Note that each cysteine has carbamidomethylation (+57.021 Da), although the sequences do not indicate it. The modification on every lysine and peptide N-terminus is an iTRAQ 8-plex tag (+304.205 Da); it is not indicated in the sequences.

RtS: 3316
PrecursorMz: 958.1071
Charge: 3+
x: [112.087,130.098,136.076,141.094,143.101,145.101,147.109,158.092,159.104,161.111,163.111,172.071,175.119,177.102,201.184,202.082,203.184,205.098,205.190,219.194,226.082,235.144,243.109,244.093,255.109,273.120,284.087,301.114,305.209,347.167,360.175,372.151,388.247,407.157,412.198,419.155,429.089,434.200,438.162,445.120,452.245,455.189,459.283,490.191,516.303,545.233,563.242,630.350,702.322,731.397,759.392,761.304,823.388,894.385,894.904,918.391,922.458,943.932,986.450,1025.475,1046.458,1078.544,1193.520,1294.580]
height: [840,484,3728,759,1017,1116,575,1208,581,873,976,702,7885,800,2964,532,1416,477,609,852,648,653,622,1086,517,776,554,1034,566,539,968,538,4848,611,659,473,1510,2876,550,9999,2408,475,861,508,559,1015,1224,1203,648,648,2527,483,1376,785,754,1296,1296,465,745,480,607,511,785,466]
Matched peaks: 175.119 [y1 +R]; 347.167 [y3 +GD]; 434.200 [y4 +S]; 563.242 [y5 +E]; 360.175 [y6^2+ +R]; 943.932 [y17^2+]; 1025.475 [y18^2+ +Y]; 452.245 [b1 +M[+15.9949]]; 823.388 [b5]; 986.450 [b6 +Y]; 158.092 [y1-NH3]; 273.120 [y2-NH3]; 545.233 [y5-H2O]; 702.322 [y6-NH3]; 918.391 [y8-NH3]; 1046.458 [y9-NH3]; 1193.520 [y10-NH3]; 1294.580 [y11-NH3]; 459.283 [b2-CH4SO]; 516.303 [b3-CH4SO]; 630.350 [b4-CH4SO]; 759.392 [b5-CH4SO]; 922.458 [b6-CH4SO]; 1078.544 [b8-CH4SO]; 243.109 [internal-AGN]; 301.114 [internal-GNE]; 372.151 [internal-AGNE]; 407.157 [internal-NEY]; 112.087 [R-NH3 immonium]; 136.076 [Y immonium]; 305.209 [cleaved tag]
Matches:
* M[+15.9949]AGNEYVGFSNATFQSERESGDR [highly likely, 90%]
Calculated mass: 2871.3037 Da
Error: -1.5 ppm
Intensity explained: 50%
Cleavages seen: 8 of 22
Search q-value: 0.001
Measured neutral mass: 2871.299 Da
Residues whose order the peaks leave open: A2-E5, V7-E17, G21-D22

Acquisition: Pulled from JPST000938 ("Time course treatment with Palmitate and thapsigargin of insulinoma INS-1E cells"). The material is from Rattus rattus. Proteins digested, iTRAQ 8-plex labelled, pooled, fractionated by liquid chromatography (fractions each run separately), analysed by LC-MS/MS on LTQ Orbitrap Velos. Conditions of this sample: material: INS-1E insulinoma cells; strain: INS-1E. Peptides were produced with trypsin as the protease. How were the spectra acquired? On LTQ Orbitrap Velos, using HCD.